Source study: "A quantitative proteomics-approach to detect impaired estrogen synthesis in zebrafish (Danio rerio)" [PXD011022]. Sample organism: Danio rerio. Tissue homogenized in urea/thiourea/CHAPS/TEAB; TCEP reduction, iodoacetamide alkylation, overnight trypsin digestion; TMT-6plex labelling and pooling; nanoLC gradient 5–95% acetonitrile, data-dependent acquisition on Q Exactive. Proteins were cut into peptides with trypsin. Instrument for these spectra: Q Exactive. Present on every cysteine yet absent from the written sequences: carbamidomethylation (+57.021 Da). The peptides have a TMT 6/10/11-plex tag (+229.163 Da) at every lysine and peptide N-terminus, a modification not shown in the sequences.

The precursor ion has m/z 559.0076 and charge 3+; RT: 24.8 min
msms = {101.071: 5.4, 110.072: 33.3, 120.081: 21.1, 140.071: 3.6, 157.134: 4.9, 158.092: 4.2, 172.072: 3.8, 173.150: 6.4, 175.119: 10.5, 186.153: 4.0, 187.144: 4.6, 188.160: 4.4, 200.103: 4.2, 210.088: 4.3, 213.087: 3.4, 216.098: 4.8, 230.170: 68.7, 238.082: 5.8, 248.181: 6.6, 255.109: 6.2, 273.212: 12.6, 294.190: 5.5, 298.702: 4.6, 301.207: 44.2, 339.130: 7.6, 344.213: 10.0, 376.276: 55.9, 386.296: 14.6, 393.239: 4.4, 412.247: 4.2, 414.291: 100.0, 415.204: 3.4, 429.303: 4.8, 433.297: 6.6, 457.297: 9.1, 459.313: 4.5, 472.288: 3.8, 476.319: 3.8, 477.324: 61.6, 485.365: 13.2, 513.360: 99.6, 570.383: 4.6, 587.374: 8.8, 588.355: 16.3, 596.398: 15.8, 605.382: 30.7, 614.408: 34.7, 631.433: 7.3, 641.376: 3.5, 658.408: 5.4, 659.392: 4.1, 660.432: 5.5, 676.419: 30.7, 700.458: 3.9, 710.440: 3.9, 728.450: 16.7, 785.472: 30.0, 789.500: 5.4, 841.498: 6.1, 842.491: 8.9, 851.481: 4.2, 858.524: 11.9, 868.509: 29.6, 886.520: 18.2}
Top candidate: ALVTNGTLAQTK
Match confidence: very strong, 99%
PTMs: only the fixed ones | Formula: C68[13C]8H133N17[15N]2O22 | Calculated mass: 1674.0082 Da | Precursor error: -4.3 ppm | Share of listed intensity explained: 77%
Peak labels: b2 414.291 | b3 513.360 | tag ion 230.170 | y2 477.324 | y1 376.276 | b1 301.207 | b4 614.408 | y3 605.382 | y4 676.419 | b6 785.472 | b7-H2O 868.509 | b7 886.520 | b5 728.450 | y3-NH3 588.355 | b4-H2O 596.398 | a2 386.296 | a3 485.365 | a1 273.212 | a7 858.524 | y3-H2O 587.374 | y3-H2O++ 294.190 | y4-H2O 658.408 | y5 789.500 | immonium Q 101.071 | int TN 216.098 | y2-H2O 459.313 | int AQ 200.103 | y4-NH3 659.392 | a5 700.458 | b5-H2O 710.440 | int NG 172.072